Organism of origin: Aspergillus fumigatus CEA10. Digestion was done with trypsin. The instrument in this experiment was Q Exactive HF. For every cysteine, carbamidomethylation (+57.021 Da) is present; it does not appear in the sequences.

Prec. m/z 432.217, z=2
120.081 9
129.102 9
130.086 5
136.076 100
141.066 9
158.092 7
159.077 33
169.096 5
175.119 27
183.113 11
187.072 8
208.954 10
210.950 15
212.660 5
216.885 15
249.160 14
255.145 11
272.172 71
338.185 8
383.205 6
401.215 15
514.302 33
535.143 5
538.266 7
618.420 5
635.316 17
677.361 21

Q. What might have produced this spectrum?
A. DAYIEPR
ID confidence: very high
Competing matches: none found

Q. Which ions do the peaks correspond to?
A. y1 = 175.12, y2 = 272.17, y3 = 401.22, y4 = 514.30, y5 = 677.36, b2 = 187.07, y1-NH3 = 158.09, y2-NH3 = 255.15, y3-H2O = 383.21, a2 = 159.08, imm. Y = 136.08

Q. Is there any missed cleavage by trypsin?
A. No missed cleavages.

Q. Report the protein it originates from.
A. Cyanovirin-N domain-containing protein (KXV57_002299, A0A9P8NBC2), residues 11 to 17.

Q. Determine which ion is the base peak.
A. m/z 136.076 is imm. Y: the immonium ion of tyrosine.